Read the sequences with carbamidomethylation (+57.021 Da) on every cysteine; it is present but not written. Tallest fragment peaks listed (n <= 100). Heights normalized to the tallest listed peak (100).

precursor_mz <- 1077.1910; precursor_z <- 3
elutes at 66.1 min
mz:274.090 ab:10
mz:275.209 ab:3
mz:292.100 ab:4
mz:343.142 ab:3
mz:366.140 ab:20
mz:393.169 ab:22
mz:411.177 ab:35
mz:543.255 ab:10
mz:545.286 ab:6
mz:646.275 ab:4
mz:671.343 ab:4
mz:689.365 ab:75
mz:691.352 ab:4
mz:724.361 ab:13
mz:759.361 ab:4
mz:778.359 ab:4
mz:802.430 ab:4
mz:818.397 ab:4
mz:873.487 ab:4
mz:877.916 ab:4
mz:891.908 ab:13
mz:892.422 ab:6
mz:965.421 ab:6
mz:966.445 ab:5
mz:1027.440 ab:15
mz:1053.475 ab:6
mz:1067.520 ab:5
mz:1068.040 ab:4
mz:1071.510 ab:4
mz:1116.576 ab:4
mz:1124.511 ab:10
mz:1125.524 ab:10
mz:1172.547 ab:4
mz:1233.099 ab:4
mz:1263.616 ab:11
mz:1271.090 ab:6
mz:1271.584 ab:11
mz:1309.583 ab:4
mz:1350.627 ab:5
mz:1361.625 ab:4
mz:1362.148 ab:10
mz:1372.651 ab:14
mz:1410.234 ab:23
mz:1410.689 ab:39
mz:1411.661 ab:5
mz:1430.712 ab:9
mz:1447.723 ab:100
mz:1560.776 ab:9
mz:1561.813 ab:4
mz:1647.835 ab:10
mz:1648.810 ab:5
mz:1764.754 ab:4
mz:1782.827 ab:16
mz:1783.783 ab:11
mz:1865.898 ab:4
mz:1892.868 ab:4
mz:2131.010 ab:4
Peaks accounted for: 275.209 is y(2) | 689.365 is y(6) | 873.487 is y(8) | 1116.576 is y(10) | 1263.616 is y(11) | 1447.723 is y(13) | 724.361 is y(13)++ | 1647.835 is y(15) | 411.177 is b(3) | 965.421 is b(8) | 1309.583 is b(11) | 1782.827 is b(15) | 891.908 is b(15)++ | 1271.090 is b(22)++ | 671.343 is y(6)-H2O | 1430.712 is y(13)-NH3 | 393.169 is b(3)-H2O | 1071.510 is prec-NH3+++ | 543.255 is internal PMGEK | 1271.584 is b(22)++ isotope
Suggested sequence: WSHPPSCIKTDCLSLPSFENAIPMGEKK
Estimated probability: 90%
Monoisotopic mass: 3228.5406 Da | Explained intensity: 56% | Bonds covered: 10 of 27 | From protein: Complement factor H (CFH, P08603) | Position in protein: 978-1005 | Neutral mass: 3228.551 Da | Order not shown by the fragments: W1-H3, P4-I8, K9-D11, C12-L13, S14-L15, P16-S17, E19-N20, A21-I22, P23-E26

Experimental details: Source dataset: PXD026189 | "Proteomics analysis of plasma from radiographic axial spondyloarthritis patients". Taxonomy: Homo sapiens. Sample conditions: material: depleted plasma; time: baseline; treatment: none (pre-treatment); clinical group: axial spondyloarthritis, non-responder. Proteolytic enzyme: trypsin. Spectrometer: Q Exactive HF.